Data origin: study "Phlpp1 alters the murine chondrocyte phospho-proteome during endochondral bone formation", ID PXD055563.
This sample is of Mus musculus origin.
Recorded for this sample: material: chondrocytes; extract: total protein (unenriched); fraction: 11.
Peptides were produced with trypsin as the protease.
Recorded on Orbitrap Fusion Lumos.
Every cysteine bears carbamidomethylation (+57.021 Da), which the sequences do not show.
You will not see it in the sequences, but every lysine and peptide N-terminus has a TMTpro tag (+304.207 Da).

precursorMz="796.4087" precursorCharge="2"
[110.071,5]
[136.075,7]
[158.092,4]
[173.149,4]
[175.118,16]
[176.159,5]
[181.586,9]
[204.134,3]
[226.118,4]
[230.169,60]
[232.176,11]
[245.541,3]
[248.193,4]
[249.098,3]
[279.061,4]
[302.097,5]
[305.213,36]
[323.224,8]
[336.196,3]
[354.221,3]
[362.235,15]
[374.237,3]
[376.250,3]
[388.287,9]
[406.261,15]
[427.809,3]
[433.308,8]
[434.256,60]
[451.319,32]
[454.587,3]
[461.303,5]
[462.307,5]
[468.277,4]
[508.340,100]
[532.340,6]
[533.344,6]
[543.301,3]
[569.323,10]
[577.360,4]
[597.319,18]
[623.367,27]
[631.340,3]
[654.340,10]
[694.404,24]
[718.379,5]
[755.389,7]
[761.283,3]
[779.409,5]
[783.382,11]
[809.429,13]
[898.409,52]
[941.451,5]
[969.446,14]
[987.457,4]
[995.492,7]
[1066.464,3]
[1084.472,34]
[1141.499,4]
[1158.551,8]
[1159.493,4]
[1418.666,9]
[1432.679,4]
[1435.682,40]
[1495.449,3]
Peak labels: 451.319 y1 +K | 508.340 y2 +G | 623.367 y3 +N(deam) | 694.404 y4 +A | 809.429 y5 +D | 995.492 y7 +GE | 1158.551 y8 +Y | 434.256 b1 +E | 597.319 b2 +Y | 654.340 b3 +G | 783.382 b4 +E | 898.409 b5 +D | 969.446 b6 +A | 1084.472 b7 +N(deam) | 1141.499 b8 +G | 433.308 y1-H2O | 1066.464 b7-H2O | 406.261 a1 | 569.323 a2 | 755.389 a4 | 941.451 a6 | 302.097 int(GED) | 136.075 immonium Y | 305.213 intact tag
Call: EYGEDAN(deam)GK
Chance of being right: 99%
Elemental formula: C56[13C]14H108N12[15N]4O25; Monoisotopic mass: 1590.8023 Da; Intensity explained: 63%; Protein: Carnosine N-methyltransferase (Carnmt1, Q80UY1); Species: Mus musculus; Precursor neutral mass: 1590.803 Da